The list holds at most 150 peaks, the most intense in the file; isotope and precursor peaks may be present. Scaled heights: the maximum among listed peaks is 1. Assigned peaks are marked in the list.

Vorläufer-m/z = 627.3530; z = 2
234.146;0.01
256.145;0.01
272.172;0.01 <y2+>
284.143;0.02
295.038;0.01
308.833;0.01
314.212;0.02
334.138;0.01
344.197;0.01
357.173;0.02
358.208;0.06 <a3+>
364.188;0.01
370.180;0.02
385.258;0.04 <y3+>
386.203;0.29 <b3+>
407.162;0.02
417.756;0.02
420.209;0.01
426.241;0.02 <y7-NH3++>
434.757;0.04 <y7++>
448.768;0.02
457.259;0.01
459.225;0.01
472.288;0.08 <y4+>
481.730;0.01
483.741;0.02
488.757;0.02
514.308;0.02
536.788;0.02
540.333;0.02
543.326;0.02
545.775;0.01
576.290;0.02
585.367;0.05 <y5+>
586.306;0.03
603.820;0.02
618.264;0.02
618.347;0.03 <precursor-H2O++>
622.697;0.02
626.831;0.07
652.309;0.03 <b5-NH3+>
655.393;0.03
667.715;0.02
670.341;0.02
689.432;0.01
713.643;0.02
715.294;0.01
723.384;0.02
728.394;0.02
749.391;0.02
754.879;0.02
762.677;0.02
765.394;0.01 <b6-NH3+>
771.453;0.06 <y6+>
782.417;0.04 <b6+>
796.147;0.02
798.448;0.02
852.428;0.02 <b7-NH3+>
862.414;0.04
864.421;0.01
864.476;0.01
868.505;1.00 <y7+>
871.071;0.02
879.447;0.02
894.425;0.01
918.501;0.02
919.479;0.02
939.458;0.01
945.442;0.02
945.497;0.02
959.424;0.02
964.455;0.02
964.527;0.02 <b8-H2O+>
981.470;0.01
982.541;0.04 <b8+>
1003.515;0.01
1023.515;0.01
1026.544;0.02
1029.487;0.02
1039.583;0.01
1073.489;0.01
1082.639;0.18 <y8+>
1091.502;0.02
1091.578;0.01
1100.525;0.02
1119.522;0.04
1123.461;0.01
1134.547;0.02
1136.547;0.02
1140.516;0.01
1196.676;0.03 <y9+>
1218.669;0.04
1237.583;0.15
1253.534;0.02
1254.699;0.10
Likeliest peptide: GNK[+86.0368]PWISLPR
Estimated probability: 0.90
Modifications: hydroxyisobutyrylation on K3 | Chemical formula: C58H92N16O15 | Theoretical neutral mass: 1252.6928 Da | Precursor error: -1.1 ppm | Backbone bonds with an ion: 8 of 9 | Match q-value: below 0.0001 | Precursor neutral mass: 1252.691 Da | Residues whose order the peaks leave open: P9-R10

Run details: The sample material stems from Mus musculus. The sample: material: kidney. The protein sample was treated with trypsin for digestion. The instrument was timsTOF Pro. Charge deconvolution was applied to those fragments whose charge was readable.